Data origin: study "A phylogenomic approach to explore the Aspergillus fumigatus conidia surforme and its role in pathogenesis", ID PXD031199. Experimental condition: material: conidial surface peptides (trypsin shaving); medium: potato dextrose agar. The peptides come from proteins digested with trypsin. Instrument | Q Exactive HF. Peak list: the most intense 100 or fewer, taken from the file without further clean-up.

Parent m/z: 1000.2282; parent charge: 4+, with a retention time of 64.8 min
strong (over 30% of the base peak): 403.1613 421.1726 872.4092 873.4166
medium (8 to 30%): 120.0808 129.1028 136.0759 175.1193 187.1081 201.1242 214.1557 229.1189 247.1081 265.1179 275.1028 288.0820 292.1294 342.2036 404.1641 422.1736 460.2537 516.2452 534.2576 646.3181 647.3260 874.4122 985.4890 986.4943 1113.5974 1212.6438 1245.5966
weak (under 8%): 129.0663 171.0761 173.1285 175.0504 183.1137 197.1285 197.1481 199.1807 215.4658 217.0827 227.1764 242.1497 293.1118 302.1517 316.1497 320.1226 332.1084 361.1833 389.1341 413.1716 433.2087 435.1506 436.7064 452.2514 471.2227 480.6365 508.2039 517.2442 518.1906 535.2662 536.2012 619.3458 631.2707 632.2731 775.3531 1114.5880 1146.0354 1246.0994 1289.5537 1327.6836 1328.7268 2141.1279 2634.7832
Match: EYQLLDVTDDGFLSLMDEAGNTKDDVKLPEGEVGER (prob. 0.90)
PTMs: none
Elemental formula: C171H269N43O65S
Calculated monoisotopic mass: 3996.8786 Da
Error: +1.3 ppm
Intensity explained: 77%
Cleavages seen: 13 of 35
Neutral mass: 3996.884 Da
Order taken from the database: E1-Y2, L5-D24, G31-E32, G34-E35
Ions assigned: 120.08 imm F | 129.07 int. AG | 136.08 imm Y | 173.13 int. VT-CO | 175.12 y1 | 183.11 int. VT-H2O | 199.18 int. LL-CO | 201.12 int. VT | 214.16 int. QL-CO | 217.08 int. TD | 227.18 int. LL | 229.12 int. LD | 242.15 int. QL | 265.12 a2 | 275.10 b2-H2O | 288.08 int. DDG | 292.13 int. YQ | 293.11 b2 | 316.15 int. DVT | 320.12 int. DGF | 332.11 int. TDD | 342.20 int. LLD | 361.18 y3 | 403.16 b3-H2O | 404.16 b3-H2O 13C | 421.17 b3 | 422.17 b3 13C | 433.21 int. DGFL | 435.15 int. DDGF | 436.71 y8²⁺ | 460.25 y4 | 516.25 b4-H2O | 517.24 b4-H2O 13C | 534.26 b4 | 646.32 y6 | 647.33 y6 13C | 775.35 y7 | 872.41 y8 | 873.42 y8 13C | 874.41 y8 13C2 | 985.49 y9 | 986.49 y9 13C | 1113.60 y10 | 1212.64 y11 | 1327.68 y12